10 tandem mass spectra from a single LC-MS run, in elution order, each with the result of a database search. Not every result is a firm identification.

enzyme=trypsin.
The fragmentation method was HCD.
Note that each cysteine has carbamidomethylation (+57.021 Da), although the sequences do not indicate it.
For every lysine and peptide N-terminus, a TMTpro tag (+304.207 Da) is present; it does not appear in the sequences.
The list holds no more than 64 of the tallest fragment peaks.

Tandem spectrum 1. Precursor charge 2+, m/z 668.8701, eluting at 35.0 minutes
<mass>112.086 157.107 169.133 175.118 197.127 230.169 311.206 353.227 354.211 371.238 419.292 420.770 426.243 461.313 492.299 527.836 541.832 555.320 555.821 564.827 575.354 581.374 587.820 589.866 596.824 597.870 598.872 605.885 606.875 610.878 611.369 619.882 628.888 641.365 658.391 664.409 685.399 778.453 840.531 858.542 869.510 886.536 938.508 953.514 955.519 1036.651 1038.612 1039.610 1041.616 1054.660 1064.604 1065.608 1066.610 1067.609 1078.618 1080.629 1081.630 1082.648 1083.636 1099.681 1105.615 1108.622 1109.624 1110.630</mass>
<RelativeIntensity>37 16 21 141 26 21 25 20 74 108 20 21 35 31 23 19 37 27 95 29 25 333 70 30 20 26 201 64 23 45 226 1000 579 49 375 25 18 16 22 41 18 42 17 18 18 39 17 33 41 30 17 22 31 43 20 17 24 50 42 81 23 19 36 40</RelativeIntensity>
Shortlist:
1) RNT[Phospho]PIPVR (0.98)
Modifications: phosphorylation on T3
Annotation: 619.882 precursor-H3PO4(2+), 658.391 b3-H3PO4, 581.374 y5, 175.118 y1, 371.238 y3, 354.211 y3-NH3, 112.086 imm. R-NH3, 461.313 b1, 197.127 internal PV, 575.354 b2, 664.409 y6-H3PO4, 169.133 internal PV-CO, 353.227 y3-H2O, 778.453 y7-H3PO4, 157.107 y1-H2O

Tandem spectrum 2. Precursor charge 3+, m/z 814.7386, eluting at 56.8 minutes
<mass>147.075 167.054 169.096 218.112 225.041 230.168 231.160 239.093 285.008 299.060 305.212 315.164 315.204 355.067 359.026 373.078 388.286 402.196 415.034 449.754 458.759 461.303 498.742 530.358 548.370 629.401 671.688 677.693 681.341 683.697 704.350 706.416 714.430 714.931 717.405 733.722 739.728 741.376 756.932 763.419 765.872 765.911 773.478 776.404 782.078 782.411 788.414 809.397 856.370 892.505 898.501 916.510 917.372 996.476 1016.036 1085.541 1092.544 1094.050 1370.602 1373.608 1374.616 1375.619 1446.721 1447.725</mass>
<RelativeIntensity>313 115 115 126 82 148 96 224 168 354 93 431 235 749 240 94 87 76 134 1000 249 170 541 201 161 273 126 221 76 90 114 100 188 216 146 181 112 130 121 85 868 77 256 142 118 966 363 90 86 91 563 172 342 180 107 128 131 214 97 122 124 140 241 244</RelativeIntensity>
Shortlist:
1) RVS[Phospho]GPDPKPGSNCSPAQ (0.99)
Modifications: phosphorylation on S3 | Termini: one end was not made by the enzyme
Annotation: 449.754 b6-H3PO4(2+), 898.501 b6-H3PO4, 498.742 b6(2+), 315.164 y3, 917.372 y9, 147.075 y1, 629.401 b3-H3PO4, 1447.725 y11 13C, 1446.721 y11, 315.204 b3-H3PO4(2+), 714.931 b8-H3PO4(2+) 13C, 714.430 b8-H3PO4(2+), 996.476 b6, 218.112 y2, 782.078 precursor-H3PO4(3+), 231.160 b1(2+), 305.212 tag ion, 763.419 b8(2+), 402.196 y4

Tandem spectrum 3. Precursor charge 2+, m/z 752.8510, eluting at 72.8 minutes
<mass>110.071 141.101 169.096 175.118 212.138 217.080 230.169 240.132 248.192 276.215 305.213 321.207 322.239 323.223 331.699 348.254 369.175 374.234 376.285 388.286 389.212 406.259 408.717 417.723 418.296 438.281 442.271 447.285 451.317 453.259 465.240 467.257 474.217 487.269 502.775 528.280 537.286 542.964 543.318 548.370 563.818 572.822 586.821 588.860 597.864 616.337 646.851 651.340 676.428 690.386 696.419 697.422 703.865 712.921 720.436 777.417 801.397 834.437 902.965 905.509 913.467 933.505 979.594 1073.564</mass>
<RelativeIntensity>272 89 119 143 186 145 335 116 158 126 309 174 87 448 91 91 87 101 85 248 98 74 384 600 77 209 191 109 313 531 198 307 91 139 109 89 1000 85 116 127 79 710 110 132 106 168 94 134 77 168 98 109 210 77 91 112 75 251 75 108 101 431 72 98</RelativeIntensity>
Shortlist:
1) HTFSGVAS[Phospho]VES (0.99)
Modifications: phosphorylation on S8 | Termini: one end was not made by the enzyme
Annotation: 537.286 b8-H3PO4(2+), 417.723 b5(2+), 933.505 b6, 408.717 b5-H2O(2+), 305.213 tag ion, 467.257 b6(2+), 110.071 imm. H, 834.437 b5, 703.865 precursor-H3PO4(2+), 442.271 b1, 690.386 b3, 217.080 y2-H2O, 651.340 b10-H3PO4(2+), 543.318 b2, 777.417 b4, 586.821 b9-H3PO4(2+), 502.775 b7(2+), 905.509 a6, 1073.564 b8-H3PO4, 474.217 y5-H3PO4

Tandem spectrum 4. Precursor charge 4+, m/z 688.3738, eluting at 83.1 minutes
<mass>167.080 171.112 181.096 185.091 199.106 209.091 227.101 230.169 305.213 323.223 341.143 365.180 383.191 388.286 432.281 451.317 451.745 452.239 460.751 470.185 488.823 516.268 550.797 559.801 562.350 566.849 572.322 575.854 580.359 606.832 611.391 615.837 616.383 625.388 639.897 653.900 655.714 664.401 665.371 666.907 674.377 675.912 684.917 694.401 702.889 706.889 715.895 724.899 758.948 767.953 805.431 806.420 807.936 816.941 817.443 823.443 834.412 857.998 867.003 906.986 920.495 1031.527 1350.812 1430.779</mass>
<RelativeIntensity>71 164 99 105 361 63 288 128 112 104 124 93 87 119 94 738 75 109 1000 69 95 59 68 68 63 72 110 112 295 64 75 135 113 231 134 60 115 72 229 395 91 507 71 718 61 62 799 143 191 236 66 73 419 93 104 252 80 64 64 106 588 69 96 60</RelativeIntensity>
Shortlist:
1) KGS[Phospho]LSSVTPSPTPENEK (0.95)
Modifications: phosphorylation on S3
Annotation: 460.751 y5(2+), 715.895 b8-H2O(2+), 451.317 y1, 694.401 y3, 920.495 y5, 675.912 b8-H3PO4(2+), 807.936 b10-H2O(2+), 199.106 internal TP, 580.359 y2, 227.101 internal PE, 823.443 y4, 767.953 b10-H3PO4(2+), 625.388 b7-H3PO4(2+), 665.371 b7-H2O(2+), 171.112 internal TP-CO, 724.899 b8(2+), 615.837 b6-H2O(2+), 341.143 internal PEN, 575.854 b6-H3PO4(2+), 305.213 tag ion, 572.322 b5-H2O(2+), 452.239 y5-NH3(2+), 906.986 b12-H2O(2+), 185.091 internal PS, 817.443 b10(2+) 13C, 181.096 internal TP-H2O, 1350.812 b8-H3PO4, 488.823 b4-H3PO4(2+), 432.281 b3-H3PO4(2+), 816.941 b10(2+), 674.377 b7(2+), 383.191 internal TPSP, 451.745 y5-H2O(2+), 806.420 y4-NH3, 167.080 internal PS-H2O, 470.185 internal PENE, 559.801 y7(2+), 550.797 y7-H2O(2+), 805.431 y4-H2O, 867.003 b12-H3PO4(2+), 562.350 y2-H2O, 209.091 internal PE-H2O, 1430.779 b8-H2O

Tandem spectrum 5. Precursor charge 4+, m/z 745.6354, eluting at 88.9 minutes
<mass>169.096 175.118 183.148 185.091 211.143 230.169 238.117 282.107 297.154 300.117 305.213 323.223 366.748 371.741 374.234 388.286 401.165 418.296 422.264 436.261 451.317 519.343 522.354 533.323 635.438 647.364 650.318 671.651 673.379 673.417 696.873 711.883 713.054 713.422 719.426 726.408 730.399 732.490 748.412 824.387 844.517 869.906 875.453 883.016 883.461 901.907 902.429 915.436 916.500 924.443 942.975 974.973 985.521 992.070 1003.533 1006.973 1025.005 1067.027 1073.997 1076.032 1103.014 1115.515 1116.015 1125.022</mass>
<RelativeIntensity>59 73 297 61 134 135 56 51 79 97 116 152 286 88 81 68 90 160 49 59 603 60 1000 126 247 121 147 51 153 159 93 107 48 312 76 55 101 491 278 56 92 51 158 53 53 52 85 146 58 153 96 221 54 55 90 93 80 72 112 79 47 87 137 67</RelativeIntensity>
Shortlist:
1) LDNTPASPPRS[Phospho]PTEPSDTPIAK (0.80)
2) LDNTPASPPRSPT[Phospho]EPSDTPIAK (0.05)
3) LDNTPAS[Phospho]PPRSPTEPSDTPIAK (0.05)
Annotation (first sequence): 522.354 y2, 451.317 y1, 732.490 y4, 183.148 internal PI-CO, 366.748 y4(2+), 748.412 b4, 635.438 y3, 418.296 b1, 875.453 b14-H3PO4(2+), 924.443 b14(2+), 915.436 b14-H2O(2+), 1116.015 b18-NH3(2+), 211.143 internal PI, 533.323 b2, 647.364 b3, 305.213 tag ion, 1073.997 b17(2+), 711.883 b11-H3PO4(2+), 730.399 y11(2+), 300.117 internal PSD, 1003.533 b7, 401.165 internal PSDT, 1115.515 b18-H2O(2+), 1025.005 b17-H3PO4(2+), 185.091 internal SP, 169.096 internal PA, 916.500 b6, 985.521 b7-H2O, 282.107 internal PSD-H2O

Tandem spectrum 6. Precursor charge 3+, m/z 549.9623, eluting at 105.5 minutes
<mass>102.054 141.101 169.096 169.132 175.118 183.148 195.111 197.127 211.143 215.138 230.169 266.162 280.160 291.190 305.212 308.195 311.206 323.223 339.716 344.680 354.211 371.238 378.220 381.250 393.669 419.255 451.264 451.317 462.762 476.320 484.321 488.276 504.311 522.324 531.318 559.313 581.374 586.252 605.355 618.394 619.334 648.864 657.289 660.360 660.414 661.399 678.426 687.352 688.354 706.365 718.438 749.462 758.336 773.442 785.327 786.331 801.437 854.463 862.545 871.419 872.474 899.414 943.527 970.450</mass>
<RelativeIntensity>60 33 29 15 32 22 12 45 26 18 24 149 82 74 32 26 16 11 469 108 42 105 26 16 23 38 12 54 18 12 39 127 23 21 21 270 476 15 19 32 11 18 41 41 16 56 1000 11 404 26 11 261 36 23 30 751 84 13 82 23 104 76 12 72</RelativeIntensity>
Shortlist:
1) NS[Phospho]AEIAPPLPVR (0.99)
Modifications: phosphorylation on S2
Annotation: 678.426 y6, 786.331 b4, 581.374 y5, 339.716 y6(2+), 688.354 b4-H3PO4, 559.313 b3-H3PO4, 749.462 y7, 488.276 b2-H3PO4, 371.238 y3, 872.474 b6-H3PO4, 801.437 b5-H3PO4, 862.545 y8, 899.414 b5, 291.190 y5(2+), 970.450 b6, 102.054 imm. E, 661.399 y6-NH3, 197.127 internal PV, 354.211 y3-NH3, 657.289 b3, 484.321 y4, 419.255 b1, 758.336 a4, 141.101 internal AP-CO, 305.212 tag ion, 175.118 y1, 169.096 internal AP, 211.143 internal PL, 308.195 internal PPL, 871.419 a5, 183.148 internal PL-CO, 586.252 b2, 169.132 internal PV-CO, 195.111 internal PP

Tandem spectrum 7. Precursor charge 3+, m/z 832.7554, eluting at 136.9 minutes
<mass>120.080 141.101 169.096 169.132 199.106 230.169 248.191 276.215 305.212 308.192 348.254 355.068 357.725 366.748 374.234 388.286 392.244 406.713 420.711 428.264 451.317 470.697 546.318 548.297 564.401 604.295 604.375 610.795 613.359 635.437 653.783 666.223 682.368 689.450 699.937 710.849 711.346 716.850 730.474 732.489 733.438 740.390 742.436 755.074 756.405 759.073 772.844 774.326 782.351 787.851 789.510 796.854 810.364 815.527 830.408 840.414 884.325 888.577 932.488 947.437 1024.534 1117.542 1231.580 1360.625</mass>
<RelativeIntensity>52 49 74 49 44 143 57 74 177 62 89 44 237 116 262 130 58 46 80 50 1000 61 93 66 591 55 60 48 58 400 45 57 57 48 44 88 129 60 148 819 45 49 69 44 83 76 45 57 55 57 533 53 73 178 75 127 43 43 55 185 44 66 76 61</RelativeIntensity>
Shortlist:
1) TAS[Phospho]PVIALQNGLSEDEALQR (0.80)
2) anything else (0.20)
Annotation: 947.437 y8, 305.212 tag ion, 840.414 b5, 546.318 b3-H3PO4, 1231.580 y11, 742.436 b5-H3PO4, 1117.542 y10, 1024.534 b7

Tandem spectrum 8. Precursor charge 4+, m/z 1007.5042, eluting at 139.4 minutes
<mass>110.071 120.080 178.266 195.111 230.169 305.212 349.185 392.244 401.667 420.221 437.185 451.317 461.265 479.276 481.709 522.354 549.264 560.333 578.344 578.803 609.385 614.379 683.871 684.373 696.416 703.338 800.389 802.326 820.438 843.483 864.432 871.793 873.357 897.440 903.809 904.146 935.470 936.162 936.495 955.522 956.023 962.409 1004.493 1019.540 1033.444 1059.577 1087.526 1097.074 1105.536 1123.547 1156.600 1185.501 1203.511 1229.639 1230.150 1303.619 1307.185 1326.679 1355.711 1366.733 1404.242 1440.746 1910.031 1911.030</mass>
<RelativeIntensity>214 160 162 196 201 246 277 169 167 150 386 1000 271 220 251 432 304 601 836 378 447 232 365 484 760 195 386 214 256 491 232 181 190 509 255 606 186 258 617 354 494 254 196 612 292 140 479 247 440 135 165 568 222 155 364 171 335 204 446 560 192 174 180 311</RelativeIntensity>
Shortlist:
1) SSS[Phospho]SSAAASTPPPGPPAPADPLGYLPLHGGYQYK (0.55)
2) SSSS[Phospho]SAAASTPPPGPPAPADPLGYLPLHGGYQYK (0.30)
3) anything else (0.15)
Annotation (first sequence): 451.317 y1, 936.495 y24(3+) 13C, 1019.540 y6, 904.146 y23(3+) 13C, 1366.733 y9, 956.023 y14(2+) 13C, 684.373 y9(2+) 13C, 578.803 y7(2+), 683.871 y9(2+), 1230.150 y20(2+) 13C, 955.522 y14(2+), 1911.030 y14 13C, 549.264 internal PPAPAD, 1033.444 b8, 349.185 internal PPPG, 461.265 b2-H2O, 936.162 y24(3+), 903.809 y23(3+), 962.409 b7, 1097.074 y17(2+), 305.212 tag ion, 614.379 y2, 864.432 b7-H3PO4, 1203.511 b10-H2O, 479.276 b2, 802.326 b5-H2O, 110.071 imm. H, 873.357 b6-H2O, 935.470 b8-H3PO4, 1910.031 y14, 392.244 b1, 1156.600 y7, 1229.639 y20(2+), 420.221 internal PGPPA, 1123.547 b10-H3PO4

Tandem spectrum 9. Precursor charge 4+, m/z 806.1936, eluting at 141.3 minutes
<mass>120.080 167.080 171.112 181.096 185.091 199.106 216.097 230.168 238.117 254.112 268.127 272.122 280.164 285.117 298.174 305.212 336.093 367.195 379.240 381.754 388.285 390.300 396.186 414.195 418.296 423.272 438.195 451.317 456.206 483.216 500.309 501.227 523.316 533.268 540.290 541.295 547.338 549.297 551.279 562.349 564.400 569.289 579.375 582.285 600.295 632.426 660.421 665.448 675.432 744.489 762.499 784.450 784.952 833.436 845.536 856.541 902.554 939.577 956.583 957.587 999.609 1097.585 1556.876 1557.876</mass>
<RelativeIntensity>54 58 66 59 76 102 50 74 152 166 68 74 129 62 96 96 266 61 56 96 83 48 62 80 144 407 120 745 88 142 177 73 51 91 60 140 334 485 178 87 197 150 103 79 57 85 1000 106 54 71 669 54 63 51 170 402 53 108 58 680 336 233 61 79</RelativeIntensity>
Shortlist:
1) IEIPVTPTSQSVPSSPSIPGT[Phospho]PTLK (0.99)
Modifications: phosphorylation on T21
Annotation: 660.421 b3, 451.317 y1, 957.587 b6, 762.499 y4, 549.297 y7(2+), 423.272 y5-H3PO4(2+), 856.541 b5, 999.609 y7-H3PO4, 547.338 b2, 336.093 internal PGT[Phospho], 1097.585 y7, 564.400 y2, 500.309 y7-H3PO4(2+), 845.536 y5-H3PO4, 254.112 internal PSS-H2O, 569.289 internal PSSPSI, 418.296 b1, 280.164 internal PVT-H2O, 939.577 b6-H2O, 665.448 y3, 199.106 internal TP, 381.754 y4(2+), 298.174 internal PVT, 305.212 tag ion, 456.206 internal PSSPS, 632.426 a3, 414.195 internal PTSQ, 1557.876 b12 13C, 185.091 internal PS, 272.122 internal PSS, 501.227 internal PTSQS, 744.489 y4-H2O, 171.112 internal TP-CO, 784.952 y13-H3PO4(2+) 13C, 1556.876 b12, 540.290 y7-H2O(2+), 181.096 internal TP-H2O, 167.080 internal PS-H2O, 600.295 internal PTSQSV, 784.450 y13-H3PO4(2+), 902.554 y6-H3PO4, 833.436 y13(2+), 216.097 internal SQ, 390.300 a1

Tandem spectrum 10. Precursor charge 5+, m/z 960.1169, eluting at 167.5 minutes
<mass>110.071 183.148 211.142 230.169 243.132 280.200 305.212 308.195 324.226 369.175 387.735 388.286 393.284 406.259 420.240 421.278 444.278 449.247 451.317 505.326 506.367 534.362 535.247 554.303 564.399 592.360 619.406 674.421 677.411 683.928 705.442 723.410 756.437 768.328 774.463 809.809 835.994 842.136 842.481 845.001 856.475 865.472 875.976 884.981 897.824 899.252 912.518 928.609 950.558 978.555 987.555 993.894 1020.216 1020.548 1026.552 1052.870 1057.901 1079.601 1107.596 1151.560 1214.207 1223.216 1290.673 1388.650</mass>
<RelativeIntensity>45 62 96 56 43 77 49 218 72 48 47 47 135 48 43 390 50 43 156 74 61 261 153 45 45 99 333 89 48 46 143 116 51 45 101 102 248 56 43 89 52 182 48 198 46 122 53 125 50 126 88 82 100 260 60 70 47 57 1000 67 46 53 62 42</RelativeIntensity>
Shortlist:
1) TVSLCLEPPLIIPPSS[Phospho]PSPPLPTHIPPEPPRS[Phospho]PLVPAK (0.35)
2) TVSLCLEPPLIIPPSSPS[Phospho]PPLPTHIPPEPPRS[Phospho]PLVPAK (0.35)
3) TVSLCLEPPLIIPPS[Phospho]SPSPPLPTHIPPEPPRS[Phospho]PLVPAK (0.10)
4) TVSLCLEPPLIIPPSSPSPPLPT[Phospho]HIPPEPPRS[Phospho]PLVPAK (0.05)
5) anything else (0.15)
Annotation (first sequence): 1107.596 b7, 421.278 internal PPLI, 619.406 y3, 534.362 internal PPLII, 835.994 y13-H3PO4(2+), 308.195 internal PPL, 884.981 y13(2+), 865.472 b5, 451.317 y1, 705.442 b4, 978.555 b6, 928.609 y6, 723.410 y10(2+), 592.360 b3, 211.142 internal PL, 674.421 y10-H3PO4(2+), 505.326 b2, 324.226 internal PLI, 1052.870 y26(3+), 183.148 internal PL-CO, 1079.601 a7, 842.136 y20(3+), 950.558 a6, 305.212 tag ion, 875.976 y13-H2O(2+), 406.259 b1, 110.071 imm. H, 449.247 internal LPTH, 243.132 internal LE